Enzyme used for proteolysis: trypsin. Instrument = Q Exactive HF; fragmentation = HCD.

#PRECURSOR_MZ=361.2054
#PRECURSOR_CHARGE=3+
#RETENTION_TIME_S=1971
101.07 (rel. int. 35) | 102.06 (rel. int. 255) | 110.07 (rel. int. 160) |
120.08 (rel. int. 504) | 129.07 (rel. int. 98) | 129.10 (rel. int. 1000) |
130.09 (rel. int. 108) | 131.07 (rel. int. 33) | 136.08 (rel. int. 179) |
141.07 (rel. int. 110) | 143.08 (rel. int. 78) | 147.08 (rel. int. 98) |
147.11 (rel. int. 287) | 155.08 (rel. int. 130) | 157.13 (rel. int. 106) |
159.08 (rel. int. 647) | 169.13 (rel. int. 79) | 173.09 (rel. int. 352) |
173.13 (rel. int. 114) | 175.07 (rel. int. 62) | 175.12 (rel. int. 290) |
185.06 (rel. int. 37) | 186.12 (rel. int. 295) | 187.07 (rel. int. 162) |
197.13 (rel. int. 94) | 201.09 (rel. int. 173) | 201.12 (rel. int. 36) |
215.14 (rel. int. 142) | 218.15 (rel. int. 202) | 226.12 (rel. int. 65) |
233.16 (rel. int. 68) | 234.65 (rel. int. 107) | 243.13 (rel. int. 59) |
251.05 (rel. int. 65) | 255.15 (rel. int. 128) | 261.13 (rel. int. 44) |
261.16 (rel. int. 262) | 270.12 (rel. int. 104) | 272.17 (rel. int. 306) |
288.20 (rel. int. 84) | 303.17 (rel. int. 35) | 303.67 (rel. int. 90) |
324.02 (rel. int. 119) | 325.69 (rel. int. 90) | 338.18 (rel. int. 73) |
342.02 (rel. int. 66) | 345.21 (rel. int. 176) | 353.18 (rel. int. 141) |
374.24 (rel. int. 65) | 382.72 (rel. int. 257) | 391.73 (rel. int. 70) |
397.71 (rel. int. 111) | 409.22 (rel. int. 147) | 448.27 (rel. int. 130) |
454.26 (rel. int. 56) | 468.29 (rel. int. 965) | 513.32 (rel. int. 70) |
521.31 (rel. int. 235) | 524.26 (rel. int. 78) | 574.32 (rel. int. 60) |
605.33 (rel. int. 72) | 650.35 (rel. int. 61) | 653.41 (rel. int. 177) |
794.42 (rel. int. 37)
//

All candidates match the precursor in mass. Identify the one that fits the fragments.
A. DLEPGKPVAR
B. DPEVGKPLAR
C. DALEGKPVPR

DALEGKPVPR (C). Count of matched b and y ions: 1 for A, 1 for B and 9 for C.

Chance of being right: 0.99
Peak labels: y1 at 175.12, y2 at 272.17, y3^2 at 186.12, y4 at 468.29, y4^2 at 234.65, y6 at 653.41, y7^2 at 391.73, y8^2 at 448.27, b2 at 187.07, y2-NH3 at 255.15, y7-H2O^2 at 382.72, a2 at 159.08, immonium E at 102.06